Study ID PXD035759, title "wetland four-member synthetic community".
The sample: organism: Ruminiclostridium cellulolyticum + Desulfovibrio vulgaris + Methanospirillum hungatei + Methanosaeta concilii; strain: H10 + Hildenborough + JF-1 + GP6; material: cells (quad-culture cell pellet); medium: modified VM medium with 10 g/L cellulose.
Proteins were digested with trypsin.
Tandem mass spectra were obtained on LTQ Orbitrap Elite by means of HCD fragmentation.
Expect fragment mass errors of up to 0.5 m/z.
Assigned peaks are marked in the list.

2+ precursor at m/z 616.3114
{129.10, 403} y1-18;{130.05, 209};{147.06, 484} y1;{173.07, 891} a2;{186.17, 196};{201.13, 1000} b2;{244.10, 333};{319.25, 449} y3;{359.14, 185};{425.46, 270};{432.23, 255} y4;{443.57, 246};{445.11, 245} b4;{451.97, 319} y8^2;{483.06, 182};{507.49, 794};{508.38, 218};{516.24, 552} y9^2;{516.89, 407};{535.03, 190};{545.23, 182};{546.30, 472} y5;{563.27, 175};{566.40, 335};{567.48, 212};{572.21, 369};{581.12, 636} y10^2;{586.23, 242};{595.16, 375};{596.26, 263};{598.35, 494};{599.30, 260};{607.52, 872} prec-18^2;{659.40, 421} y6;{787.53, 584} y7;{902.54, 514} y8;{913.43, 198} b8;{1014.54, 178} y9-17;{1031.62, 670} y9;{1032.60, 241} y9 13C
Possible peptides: {"AEEDKLNLGDK": 0.99}
Error: -0.8 ppm; Intensity explained: 60%; Cleavages seen: 9 of 10; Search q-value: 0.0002; From protein: Putative hemin transport system permease protein HrtB (Ccel_0857, B8I8J6); Taxon: Ruminiclostridium cellulolyticum; Observed mass: 1230.608 Da